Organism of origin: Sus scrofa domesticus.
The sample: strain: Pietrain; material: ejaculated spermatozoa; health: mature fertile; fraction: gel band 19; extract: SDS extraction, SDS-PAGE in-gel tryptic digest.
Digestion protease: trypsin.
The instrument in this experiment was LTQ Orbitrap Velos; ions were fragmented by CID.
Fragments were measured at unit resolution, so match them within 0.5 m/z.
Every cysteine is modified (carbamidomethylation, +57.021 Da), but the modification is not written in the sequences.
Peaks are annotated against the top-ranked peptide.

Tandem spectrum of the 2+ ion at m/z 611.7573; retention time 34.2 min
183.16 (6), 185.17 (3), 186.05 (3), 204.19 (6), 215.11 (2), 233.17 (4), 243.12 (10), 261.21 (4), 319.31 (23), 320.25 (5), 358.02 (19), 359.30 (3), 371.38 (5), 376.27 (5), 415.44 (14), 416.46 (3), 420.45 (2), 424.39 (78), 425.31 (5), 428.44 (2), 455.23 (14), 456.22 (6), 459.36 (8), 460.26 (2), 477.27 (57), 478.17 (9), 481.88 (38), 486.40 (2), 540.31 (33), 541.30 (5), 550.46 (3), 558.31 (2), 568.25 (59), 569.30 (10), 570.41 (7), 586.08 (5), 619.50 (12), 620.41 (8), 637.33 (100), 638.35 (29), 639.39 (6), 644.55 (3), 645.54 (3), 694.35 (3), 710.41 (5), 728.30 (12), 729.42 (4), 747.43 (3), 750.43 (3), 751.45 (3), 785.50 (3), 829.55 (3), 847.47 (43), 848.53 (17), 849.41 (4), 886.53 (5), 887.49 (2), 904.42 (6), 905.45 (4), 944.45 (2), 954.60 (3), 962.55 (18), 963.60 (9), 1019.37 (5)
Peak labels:
ion	m/z
y2	204.19
y5	477.27
y6	637.33
y7	750.43
y8	847.47
y8^2	424.39
y9	962.55
y9^2	481.88
b2	261.21
b3	376.27
b8	904.42
b9	1019.37
y5-H2O	459.36
y8-H2O^2	415.44
y9-H2O	944.45
b2-H2O	243.12
b3-H2O	358.02
b4-H2O	455.23
b5-H2O	568.25
b6-H2O	728.30
a2	233.17
a5	558.31
y3 or y6^2	319.31
y5 13C	478.17
b5-H2O 13C	569.30
y6 13C	638.35
b6-H2O 13C	729.42
y8 13C	848.53
b8 13C	905.45
y9 13C	963.60
Top candidate: EMDPICGTN[Deamidated]GK [very high, 99%]
Mods: deamidation on N9
Elemental formula: C48H79N13O20S2
Theoretical neutral mass: 1221.5006 Da
Mass error: -0.4 ppm
Share of listed intensity explained: 79%
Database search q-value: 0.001